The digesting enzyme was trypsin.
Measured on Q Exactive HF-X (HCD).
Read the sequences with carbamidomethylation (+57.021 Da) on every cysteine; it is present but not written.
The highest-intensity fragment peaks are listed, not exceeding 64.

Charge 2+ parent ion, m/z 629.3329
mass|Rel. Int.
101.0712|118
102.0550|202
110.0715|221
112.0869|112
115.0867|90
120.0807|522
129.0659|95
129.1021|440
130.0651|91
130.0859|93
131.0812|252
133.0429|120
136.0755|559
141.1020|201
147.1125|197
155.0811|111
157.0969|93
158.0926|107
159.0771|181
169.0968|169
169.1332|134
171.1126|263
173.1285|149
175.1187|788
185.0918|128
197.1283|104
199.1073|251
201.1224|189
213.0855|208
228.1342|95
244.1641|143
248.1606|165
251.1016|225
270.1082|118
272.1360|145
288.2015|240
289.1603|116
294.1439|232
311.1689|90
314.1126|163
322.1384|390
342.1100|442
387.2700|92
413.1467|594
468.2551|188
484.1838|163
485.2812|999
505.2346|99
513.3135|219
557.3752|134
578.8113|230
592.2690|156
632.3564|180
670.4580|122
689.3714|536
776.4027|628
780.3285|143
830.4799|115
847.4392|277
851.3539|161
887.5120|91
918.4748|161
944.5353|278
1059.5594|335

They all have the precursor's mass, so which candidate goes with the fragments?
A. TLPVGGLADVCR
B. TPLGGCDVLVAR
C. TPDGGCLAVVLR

C, namely TPDGGCLAVVLR.

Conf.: 0.99
Peak assignments:
112.0869 → immonium R-NH3
133.0429 → immonium C(cam)
158.0926 → y1-NH3
171.1126 → a2
175.1187 → y1
199.1073 → b2
270.1082 → int(PDG)
288.2015 → y2
387.2700 → y3
557.3752 → y5
578.8113 → y11(2+)
670.4580 → y6
830.4799 → y7
887.5120 → y8
944.5353 → y9
1059.5594 → y10